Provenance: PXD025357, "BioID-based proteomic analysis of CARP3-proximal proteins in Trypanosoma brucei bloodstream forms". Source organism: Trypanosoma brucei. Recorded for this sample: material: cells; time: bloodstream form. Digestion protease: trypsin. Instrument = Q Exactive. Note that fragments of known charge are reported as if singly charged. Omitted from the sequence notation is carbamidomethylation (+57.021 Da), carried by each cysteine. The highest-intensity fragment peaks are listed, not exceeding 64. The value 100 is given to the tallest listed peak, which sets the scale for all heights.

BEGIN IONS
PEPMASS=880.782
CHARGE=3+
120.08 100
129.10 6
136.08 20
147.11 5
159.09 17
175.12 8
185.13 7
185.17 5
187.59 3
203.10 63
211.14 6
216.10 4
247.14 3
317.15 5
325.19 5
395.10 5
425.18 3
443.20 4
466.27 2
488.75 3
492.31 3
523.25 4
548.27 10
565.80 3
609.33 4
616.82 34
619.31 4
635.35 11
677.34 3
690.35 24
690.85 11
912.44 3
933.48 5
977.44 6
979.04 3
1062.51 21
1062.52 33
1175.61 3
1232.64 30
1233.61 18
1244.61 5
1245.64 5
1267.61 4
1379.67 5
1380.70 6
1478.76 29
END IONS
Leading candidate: LPVGPGNPSNELGFVIAAEYLANNPS
Chance of being right: 90%
Molecular formula: C119H182N30O38
Calculated monoisotopic mass: 2639.3231 Da
Share of listed intensity explained: 58%
Annotated peaks: {"120.08": "imm(F)", "136.08": "imm(Y)", "185.13": "int(IA)", "203.10": "y2", "211.14": "b2", "247.14": "int(FV)", "317.15": "y3", "635.35": "b7", "933.48": "b10", "1062.52": "b11", "1175.61": "b12", "1232.64": "b13", "1244.61": "y12-NH3", "1379.67": "b14", "1478.76": "b15"}